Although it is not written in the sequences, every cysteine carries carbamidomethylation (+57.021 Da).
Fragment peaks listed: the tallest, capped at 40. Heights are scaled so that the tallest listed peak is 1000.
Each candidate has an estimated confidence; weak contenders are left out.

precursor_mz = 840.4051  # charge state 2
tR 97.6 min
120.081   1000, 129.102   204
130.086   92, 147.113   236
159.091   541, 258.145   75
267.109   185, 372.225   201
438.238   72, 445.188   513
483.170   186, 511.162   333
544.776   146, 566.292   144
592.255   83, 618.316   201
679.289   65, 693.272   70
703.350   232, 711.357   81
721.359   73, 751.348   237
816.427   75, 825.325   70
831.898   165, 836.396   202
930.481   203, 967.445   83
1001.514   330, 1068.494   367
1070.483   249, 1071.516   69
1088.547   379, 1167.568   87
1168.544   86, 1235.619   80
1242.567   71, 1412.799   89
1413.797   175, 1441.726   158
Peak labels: 147.113 y1+ +K, 438.238 y3+ +YQ, 566.292 y4+ +Q, 703.350 y5+ +H, 816.427 y6+ +L, 930.481 y7+ +N, 1001.514 y8+ +A, 1088.547 y9+ +S, 544.776 y9++, 1235.619 y10+ +F, 618.316 y10++, 711.357 y11++ +W, 445.188 b3+ +[Gln->pyro-Glu]-QFW, 592.255 b4+ +F, 679.289 b5+ +S, 1242.567 b10+, 129.102 y1-H2O+, 130.086 y1-NH3+, 258.145 y2-NH3+, 1071.516 y9-NH3+, 831.898 precursor-NH3++, 120.081 imm(F), 159.091 imm(W)
Ranking:
1. [Gln->pyro-Glu]-QFWFSANLHQYQK	secure
Modified residues: cyclisation to pyroglutamate on the N-terminus
Share of listed intensity explained: 64%
Observed mass: 1678.796 Da

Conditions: In terms of species, the sample is from Homo sapiens. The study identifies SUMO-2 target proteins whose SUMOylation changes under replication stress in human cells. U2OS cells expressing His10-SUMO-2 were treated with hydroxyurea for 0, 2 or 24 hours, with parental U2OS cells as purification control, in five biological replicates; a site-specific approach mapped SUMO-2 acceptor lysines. The digestion used trypsin. Fragmentation used: HCD.